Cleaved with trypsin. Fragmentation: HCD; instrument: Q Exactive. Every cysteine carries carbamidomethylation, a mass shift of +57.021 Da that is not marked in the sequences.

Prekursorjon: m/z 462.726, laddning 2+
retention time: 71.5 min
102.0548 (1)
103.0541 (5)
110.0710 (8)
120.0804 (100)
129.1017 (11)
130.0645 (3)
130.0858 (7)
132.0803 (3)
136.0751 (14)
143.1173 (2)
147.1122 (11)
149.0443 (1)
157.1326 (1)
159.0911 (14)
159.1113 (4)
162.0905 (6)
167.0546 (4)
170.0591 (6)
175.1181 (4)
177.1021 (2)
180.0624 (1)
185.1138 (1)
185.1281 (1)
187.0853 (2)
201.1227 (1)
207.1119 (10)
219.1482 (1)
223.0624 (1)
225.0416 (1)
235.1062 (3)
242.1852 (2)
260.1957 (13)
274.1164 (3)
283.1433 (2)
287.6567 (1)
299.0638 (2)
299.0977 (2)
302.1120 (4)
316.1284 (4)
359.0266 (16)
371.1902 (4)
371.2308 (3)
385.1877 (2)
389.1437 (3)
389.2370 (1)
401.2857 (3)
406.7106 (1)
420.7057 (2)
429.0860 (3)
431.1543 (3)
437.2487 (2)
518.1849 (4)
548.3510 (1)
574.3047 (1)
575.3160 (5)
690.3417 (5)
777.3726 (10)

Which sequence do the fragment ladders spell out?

In neutral form, the 2+ precursor at m/z 462.726 has a mass of 923.437 Da.

y-ion series, C-terminus onward, starting at 19.018 (water plus a proton):
y1 147.1122: +128.0944 = K
y2 260.1957: +113.0835 = L/I
y3 389.2370: +129.0413 = E
y4 575.3160: +186.0790 = W
y5 690.3417: +115.0257 = D
y6 777.3726: +87.0309 = S
The last y ion falls 147.07 short of MH+, which corresponds to F

Sequence matched: FSDWELK (theoretical mass 923.439 Da). Telling L from I takes more than these masses.

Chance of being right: 99%
Ions assigned:
102.0548 → immonium E
120.0804 → immonium F
129.1017 → y1-H2O
130.0858 → y1-NH3
147.1122 → y1
159.0911 → immonium W
207.1119 → a2
235.1062 → b2
242.1852 → y2-H2O
260.1957 → y2
274.1164 → DW-CO internal
302.1120 → DW internal
316.1284 → WE internal
371.2308 → y3-H2O
389.1437 → SDW internal
389.2370 → y3
431.1543 → DWE internal
518.1849 → SDWE internal
575.3160 → y4
690.3417 → y5
777.3726 → y6